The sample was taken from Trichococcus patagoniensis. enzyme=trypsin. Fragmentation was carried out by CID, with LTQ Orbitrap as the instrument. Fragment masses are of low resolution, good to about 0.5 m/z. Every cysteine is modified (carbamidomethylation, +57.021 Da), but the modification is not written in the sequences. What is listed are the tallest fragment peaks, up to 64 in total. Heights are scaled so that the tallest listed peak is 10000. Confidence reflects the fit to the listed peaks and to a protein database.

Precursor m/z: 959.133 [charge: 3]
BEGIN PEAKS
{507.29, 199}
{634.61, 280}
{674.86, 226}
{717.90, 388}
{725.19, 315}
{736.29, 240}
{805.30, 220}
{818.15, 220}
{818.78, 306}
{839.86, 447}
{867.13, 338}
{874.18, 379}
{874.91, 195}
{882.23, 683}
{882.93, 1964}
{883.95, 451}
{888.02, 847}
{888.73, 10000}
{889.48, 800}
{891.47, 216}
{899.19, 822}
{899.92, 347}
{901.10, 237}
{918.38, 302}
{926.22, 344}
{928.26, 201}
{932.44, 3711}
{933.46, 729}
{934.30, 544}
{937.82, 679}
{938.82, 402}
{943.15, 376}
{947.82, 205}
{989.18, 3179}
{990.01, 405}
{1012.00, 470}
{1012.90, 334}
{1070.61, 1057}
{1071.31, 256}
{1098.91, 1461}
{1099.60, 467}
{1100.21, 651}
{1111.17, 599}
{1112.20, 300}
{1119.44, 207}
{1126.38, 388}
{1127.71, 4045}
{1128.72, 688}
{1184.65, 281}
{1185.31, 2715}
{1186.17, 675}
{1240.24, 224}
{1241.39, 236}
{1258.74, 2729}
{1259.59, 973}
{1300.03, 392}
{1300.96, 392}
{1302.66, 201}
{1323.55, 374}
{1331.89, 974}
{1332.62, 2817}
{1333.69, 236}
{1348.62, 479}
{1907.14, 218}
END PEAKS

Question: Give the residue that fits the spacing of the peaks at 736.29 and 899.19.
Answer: For a gap of 162.90, the match is tyrosine (Y), with residue mass 163.06.

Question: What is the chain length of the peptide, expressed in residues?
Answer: The peptide has 26 residues.

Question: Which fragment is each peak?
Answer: 805.30 is y7 | 1348.62 is y12 | 725.19 is y13++ +T | 818.15 is y15++ +EG | 882.93 is y16++ +E | 932.44 is y17++ +V | 989.18 is y18++ +I | 1070.61 is y19++ +Y | 1098.91 is y20++ +G | 1127.71 is y21++ +G | 1185.31 is y22++ +D | 1258.74 is y23++ +M[Oxidation] | 1331.89 is y24++ +F | 888.73 is y24+++ | 736.29 is b7 | 899.19 is b8 +Y | 1111.17 is b10 +IV | 1240.24 is b11 +E | 1302.66 is b24++ | 1112.20 is b10 13C

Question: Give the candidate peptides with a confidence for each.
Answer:
1) VIFM[Oxidation]DGGYIVEEGTPAEVFGNPQHPR (confidence 0.99)

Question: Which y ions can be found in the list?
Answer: y7, y12, y13, y15, y16, y17, y18, y19, y20, y21, y22, y23 and y24.

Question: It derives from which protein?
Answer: Amino acid ABC transporter ATP-binding protein (PAAT family) (C8U37_12314, A0A2T5IBQ3), residues 210 to 235.

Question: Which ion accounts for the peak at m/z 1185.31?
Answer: The peak at m/z 1185.31 is assigned to y22++, which represents the last 22 residues (DGGYIVEEGTPAEVFGNPQHPR), charge 2+.